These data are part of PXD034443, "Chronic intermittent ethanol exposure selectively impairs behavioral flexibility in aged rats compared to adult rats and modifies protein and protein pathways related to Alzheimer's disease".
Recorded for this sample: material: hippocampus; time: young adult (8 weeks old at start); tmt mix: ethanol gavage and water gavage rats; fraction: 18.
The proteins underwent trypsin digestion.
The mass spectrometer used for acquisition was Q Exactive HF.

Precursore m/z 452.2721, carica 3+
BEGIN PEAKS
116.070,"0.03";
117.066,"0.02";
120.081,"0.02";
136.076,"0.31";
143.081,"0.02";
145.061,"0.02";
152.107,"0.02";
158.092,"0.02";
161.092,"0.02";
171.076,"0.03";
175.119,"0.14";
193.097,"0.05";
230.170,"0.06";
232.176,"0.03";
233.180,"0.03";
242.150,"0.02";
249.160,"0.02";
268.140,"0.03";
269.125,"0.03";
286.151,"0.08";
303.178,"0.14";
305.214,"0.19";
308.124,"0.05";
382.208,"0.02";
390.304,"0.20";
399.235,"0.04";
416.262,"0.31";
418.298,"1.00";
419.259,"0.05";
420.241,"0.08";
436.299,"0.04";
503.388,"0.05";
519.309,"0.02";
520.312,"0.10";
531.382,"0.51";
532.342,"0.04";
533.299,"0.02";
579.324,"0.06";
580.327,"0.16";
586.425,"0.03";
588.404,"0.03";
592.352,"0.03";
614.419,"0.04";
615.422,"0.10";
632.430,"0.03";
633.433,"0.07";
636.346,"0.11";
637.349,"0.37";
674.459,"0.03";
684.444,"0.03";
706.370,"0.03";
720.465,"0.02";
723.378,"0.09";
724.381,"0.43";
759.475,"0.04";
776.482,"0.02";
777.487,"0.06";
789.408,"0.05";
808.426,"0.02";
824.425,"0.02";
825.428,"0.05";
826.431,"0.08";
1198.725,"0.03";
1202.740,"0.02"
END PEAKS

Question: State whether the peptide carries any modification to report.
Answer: Yes. What should be reported: a TMTpro tag on the N-terminus.

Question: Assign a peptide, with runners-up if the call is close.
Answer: [TMTpro]-LLTSGYLQR (prob. 99%)

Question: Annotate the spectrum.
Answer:
  117.066 internal-SG-CO
  136.076 immonium Y
  145.061 internal-SG
  158.092 y1-NH3+
  175.119 y1+
  242.150 internal-LQ
  286.151 y2-NH3+
  303.178 y2+
  305.214 intact tag
  308.124 internal-SGY
  390.304 a1+
  399.235 y3-NH3+
  416.262 y3+
  418.298 b1+
  503.388 a2+
  531.382 b2+
  579.324 y4+
  614.419 b3-H2O+
  632.430 b3+
  636.346 y5+
  723.378 y6+
  776.482 b5+
  824.425 y7+

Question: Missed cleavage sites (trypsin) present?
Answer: No, none.

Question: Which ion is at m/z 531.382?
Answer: The m/z 531.382 peak is b2+, meaning the first 2 residues (LL), charge 1+.

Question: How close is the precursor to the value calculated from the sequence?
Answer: Referenced to the computed m/z of 452.2720, the error is +0.3 ppm.